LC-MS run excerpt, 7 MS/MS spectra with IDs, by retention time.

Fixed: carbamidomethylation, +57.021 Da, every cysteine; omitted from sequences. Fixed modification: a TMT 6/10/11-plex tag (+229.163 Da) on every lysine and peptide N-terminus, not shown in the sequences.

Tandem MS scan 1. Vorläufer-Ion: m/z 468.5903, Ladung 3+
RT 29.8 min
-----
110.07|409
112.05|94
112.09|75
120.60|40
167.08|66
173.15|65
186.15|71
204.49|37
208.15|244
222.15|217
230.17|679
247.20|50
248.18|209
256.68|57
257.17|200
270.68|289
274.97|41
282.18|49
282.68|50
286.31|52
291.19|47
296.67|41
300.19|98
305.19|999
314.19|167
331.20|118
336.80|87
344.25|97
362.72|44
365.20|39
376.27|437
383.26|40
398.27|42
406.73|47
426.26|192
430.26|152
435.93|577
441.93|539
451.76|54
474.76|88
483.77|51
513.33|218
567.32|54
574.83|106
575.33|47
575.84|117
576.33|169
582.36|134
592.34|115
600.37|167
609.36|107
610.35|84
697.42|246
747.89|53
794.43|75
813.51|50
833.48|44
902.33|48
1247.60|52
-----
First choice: RGPS[Phospho]PSHK [99%]
Matched intensity: 56%
Protein match: Thrombospondin type-1 domain-containing protein 1 (THSD1, Q9NS62)
Protein positions: 761-768
Species: Homo sapiens
Peaks accounted for: 110.07 [imm H], 112.09 [imm R-NH3], 222.15 [b2²⁺], 230.17 [cleaved tag], 257.17 [y2²⁺], 270.68 [b3²⁺], 305.19 [b4-H3PO4²⁺], 376.27 [y1], 426.26 [b2-NH3], 435.93 [precursor-H3PO4³⁺], 513.33 [y2], 582.36 [y3-H2O], 600.37 [y3], 609.36 [b4-H3PO4], 697.42 [y4]

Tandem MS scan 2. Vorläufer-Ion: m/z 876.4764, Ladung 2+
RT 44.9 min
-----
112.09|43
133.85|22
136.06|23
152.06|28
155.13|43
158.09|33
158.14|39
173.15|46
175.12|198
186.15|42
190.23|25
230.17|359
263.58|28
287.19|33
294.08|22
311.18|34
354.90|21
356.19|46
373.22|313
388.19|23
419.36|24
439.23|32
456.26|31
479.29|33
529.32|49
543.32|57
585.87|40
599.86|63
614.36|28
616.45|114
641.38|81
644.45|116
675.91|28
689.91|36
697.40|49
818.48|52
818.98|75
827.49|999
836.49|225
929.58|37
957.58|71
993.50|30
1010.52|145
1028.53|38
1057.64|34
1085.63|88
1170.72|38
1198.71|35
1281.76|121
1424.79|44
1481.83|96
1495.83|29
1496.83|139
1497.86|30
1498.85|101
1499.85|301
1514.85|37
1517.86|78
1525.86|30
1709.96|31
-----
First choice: GKPSEQLT[Phospho]PTR [99%]
Matched intensity: 62%
Protein match: Genetic suppressor element 1 (GSE1, Q14687)
Protein positions: 426-436
Species: Homo sapiens
Peaks accounted for: 112.09 [imm R-NH3], 158.09 [y1-NH3], 175.12 [y1], 230.17 [cleaved tag], 287.19 [b1], 356.19 [y3-NH3], 373.22 [y3], 456.26 [y4-H3PO4], 479.29 [b5²⁺], 543.32 [b6²⁺], 599.86 [b7²⁺], 616.45 [a2], 641.38 [b8-H3PO4²⁺], 644.45 [b2], 689.91 [b9-H3PO4²⁺], 697.40 [y6-H3PO4], 827.49 [precursor-H3PO4²⁺], 929.58 [a5], 957.58 [b5], 1010.52 [y9-H3PO4], 1057.64 [a6], 1085.63 [b6], 1170.72 [a7], 1198.71 [b7], 1281.76 [b8-H3PO4]

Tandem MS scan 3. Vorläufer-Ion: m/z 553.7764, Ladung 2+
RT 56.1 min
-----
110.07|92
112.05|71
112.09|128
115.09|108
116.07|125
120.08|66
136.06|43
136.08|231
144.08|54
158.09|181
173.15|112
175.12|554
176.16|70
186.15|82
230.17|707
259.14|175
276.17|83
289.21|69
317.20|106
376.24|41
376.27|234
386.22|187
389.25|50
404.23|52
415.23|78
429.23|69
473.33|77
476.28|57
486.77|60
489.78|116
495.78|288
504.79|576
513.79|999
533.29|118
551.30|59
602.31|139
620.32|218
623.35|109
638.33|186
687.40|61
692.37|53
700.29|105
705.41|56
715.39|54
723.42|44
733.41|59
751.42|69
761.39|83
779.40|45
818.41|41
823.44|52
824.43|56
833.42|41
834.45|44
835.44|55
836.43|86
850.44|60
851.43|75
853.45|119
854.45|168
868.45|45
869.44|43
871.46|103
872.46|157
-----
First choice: SS[Phospho]FSITR [95%]
Matched intensity: 43%
Protein match: Thyroid hormone receptor-associated protein 3 (THRAP3, Q9Y2W1)
Protein positions: 559-565
Species: Homo sapiens
Peaks accounted for: 112.09 [imm R-NH3], 120.08 [imm F], 158.09 [y1-NH3], 175.12 [y1], 230.17 [cleaved tag], 259.14 [y2-NH3], 276.17 [y2], 289.21 [a1], 317.20 [b1], 386.22 [b2-H3PO4], 389.25 [y3], 476.28 [y4], 504.79 [precursor-H3PO4²⁺], 533.29 [b3-H3PO4], 620.32 [b4-H3PO4], 623.35 [y5], 692.37 [y6-H3PO4], 700.29 [b4-H2O], 733.41 [b5-H3PO4], 834.45 [b6-H3PO4]

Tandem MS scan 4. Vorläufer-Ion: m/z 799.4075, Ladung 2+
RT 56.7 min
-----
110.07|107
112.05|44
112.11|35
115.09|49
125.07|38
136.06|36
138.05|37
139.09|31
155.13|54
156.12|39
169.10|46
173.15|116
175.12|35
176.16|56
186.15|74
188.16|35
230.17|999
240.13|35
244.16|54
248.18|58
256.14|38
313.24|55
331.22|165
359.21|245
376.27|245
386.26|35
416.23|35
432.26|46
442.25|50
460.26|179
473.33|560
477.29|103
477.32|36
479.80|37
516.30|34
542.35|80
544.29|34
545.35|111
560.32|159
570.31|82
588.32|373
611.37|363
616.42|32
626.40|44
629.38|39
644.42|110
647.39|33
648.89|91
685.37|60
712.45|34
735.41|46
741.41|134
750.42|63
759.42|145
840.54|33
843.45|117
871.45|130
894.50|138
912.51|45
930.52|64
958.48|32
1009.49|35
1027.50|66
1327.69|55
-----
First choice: ETQPWSS[Phospho]PK [99%]
Matched intensity: 57%
Protein match: Neurofibromin (NF1, P21359)
Protein positions: 2490-2498
Species: Homo sapiens
Peaks accounted for: 230.17 [cleaved tag], 331.22 [a1], 359.21 [b1], 376.27 [y1], 432.26 [a2], 442.25 [b2-H2O], 460.26 [b2], 473.33 [y2], 542.35 [y3-H3PO4], 560.32 [a3], 570.31 [b3-H2O], 588.32 [b3], 629.38 [y4-H3PO4], 685.37 [b4], 750.42 [precursor-H3PO4²⁺], 843.45 [a5], 871.45 [b5], 912.51 [y6-H3PO4], 958.48 [b6], 1027.50 [b7-H3PO4]

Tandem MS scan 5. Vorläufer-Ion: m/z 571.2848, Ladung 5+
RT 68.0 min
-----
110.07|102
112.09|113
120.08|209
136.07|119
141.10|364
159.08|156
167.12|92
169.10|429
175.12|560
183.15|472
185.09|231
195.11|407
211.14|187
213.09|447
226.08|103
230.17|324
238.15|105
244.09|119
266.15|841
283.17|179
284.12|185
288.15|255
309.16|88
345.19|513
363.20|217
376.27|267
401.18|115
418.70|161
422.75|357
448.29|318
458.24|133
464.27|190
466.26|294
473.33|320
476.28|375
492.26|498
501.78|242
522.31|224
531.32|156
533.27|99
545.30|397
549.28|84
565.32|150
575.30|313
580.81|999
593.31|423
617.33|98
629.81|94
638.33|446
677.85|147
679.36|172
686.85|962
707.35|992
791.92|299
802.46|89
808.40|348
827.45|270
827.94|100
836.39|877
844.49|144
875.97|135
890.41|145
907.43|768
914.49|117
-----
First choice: DFTNEAPPAPLPDASASPLS[Phospho]PHRR [98%]
Matched intensity: 82%
Protein match: Myosin phosphatase Rho-interacting protein (MPRIP, Q6WCQ1)
Protein positions: 346-369
Species: Homo sapiens
Peaks accounted for: 110.07 [imm H], 112.09 [imm R-NH3], 120.08 [imm F], 141.10 [int(AP-CO)], 159.08 [int(AS)], 167.12 [int(PP-CO)], 169.10 [int(AP)], 175.12 [y1], 183.15 [int(PL-CO)], 185.09 [int(SP)], 195.11 [int(PP)], 211.14 [int(PL)], 213.09 [int(PD)], 226.08 [int(NE-H2O)], 230.17 [cleaved tag], 244.09 [int(NE)], 266.15 [int(APP)], 283.17 [y4²⁺], 284.12 [int(PDA)], 345.19 [b1], 363.20 [int(PPAP)], 422.75 [y7-H3PO4²⁺], 464.27 [a2], 466.26 [y8-H3PO4²⁺], 476.28 [int(PPAPL)], 492.26 [b2], 501.78 [y9-H3PO4²⁺], 545.30 [y10-H3PO4²⁺], 565.32 [y4], 575.30 [b3-H2O], 580.81 [y11-H3PO4²⁺], 593.31 [b3], 638.33 [y12-H3PO4²⁺], 679.36 [a4], 686.85 [y13-H3PO4²⁺], 707.35 [b4], 791.92 [y15-H3PO4²⁺], 808.40 [a5], 836.39 [b5], 844.49 [y7-H3PO4], 875.97 [y17-H3PO4²⁺], 890.41 [b6-NH3], 907.43 [b6]

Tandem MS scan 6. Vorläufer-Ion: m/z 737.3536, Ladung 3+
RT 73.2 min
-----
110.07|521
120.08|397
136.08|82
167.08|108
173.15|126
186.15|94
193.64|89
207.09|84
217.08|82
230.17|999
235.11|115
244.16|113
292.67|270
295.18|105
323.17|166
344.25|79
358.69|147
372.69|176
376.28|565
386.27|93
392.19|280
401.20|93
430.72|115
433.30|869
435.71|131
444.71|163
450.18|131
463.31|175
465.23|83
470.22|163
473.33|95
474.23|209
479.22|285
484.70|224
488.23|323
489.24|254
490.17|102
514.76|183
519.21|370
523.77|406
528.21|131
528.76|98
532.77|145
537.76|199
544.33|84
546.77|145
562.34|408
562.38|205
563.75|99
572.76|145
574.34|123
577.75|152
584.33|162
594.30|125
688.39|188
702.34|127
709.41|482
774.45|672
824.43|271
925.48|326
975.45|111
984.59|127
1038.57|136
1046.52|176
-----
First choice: RES[Phospho]CGSSVLTDFEGK [99%]
Matched intensity: 52%
Protein match: Zinc finger protein 185 (ZNF185, O15231)
Protein positions: 463-477
Species: Homo sapiens
Peaks accounted for: 120.08 [imm F], 193.64 [b1²⁺], 217.08 [int(TD)], 230.17 [cleaved tag], 292.67 [b3-H3PO4²⁺], 372.69 [b4-H3PO4²⁺], 376.28 [y1], 386.27 [b1], 401.20 [b5-H3PO4²⁺], 433.30 [y2], 444.71 [b6-H3PO4²⁺], 450.18 [b5²⁺], 484.70 [b6-H2O²⁺], 488.23 [b7-H3PO4²⁺], 528.21 [b7-H2O²⁺], 537.76 [b8-H3PO4²⁺], 544.33 [y3-H2O], 562.34 [y3], 577.75 [b8-H2O²⁺], 584.33 [b3-H3PO4], 594.30 [b9-H3PO4²⁺], 702.34 [b11-H3PO4²⁺], 709.41 [y4], 824.43 [y5], 925.48 [y6], 975.45 [b7-H3PO4], 1038.57 [y7]

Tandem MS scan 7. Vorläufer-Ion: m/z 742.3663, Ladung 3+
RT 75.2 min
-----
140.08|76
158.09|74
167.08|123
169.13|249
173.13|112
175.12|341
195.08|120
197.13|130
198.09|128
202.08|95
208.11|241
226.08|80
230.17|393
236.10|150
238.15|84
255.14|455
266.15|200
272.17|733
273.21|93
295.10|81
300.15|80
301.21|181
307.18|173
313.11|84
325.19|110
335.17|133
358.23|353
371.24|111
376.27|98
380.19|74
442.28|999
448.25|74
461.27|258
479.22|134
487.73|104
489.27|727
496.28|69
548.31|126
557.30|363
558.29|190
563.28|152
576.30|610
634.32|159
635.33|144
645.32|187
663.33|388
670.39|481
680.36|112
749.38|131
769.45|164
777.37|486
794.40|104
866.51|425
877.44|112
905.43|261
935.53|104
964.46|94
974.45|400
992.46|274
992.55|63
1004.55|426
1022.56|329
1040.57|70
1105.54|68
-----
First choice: AGMSSNQSISS[Phospho]PVLDAVPR [90%]; AGMSSNQSIS[Phospho]SPVLDAVPR [10%]
Matched intensity: 75%
Protein match: Serine/arginine repetitive matrix protein 2 (SRRM2, Q9UQ35)
Protein positions: 1394-1412
Species: Homo sapiens
Peaks accounted for, assuming the first: 158.09 [y1-NH3], 169.13 [int(PV-CO)], 175.12 [y1], 197.13 [int(PV)], 202.08 [int(SN)], 230.17 [cleaved tag], 255.14 [y2-NH3], 272.17 [y2], 273.21 [a1], 300.15 [int(LDA)], 301.21 [b1], 358.23 [b2], 371.24 [y3], 442.28 [y4], 461.27 [a3], 489.27 [b3], 496.28 [int(PVLDA)], 548.31 [a4], 557.30 [y5], 558.29 [b4-H2O], 576.30 [b4], 635.33 [a5], 645.32 [b5-H2O], 663.33 [b5], 670.39 [y6], 749.38 [a6], 769.45 [y7], 777.37 [b6], 866.51 [y8], 877.44 [a7], 905.43 [b7], 935.53 [y9-H3PO4], 964.46 [a8], 974.45 [b8-H2O], 992.46 [b8], 1022.56 [y10-H3PO4], 1105.54 [b9]

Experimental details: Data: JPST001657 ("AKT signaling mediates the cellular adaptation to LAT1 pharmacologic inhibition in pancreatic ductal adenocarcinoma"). The sample analysed here came from Homo sapiens. The digest was prepared with trypsin. Acquired on Q Exactive.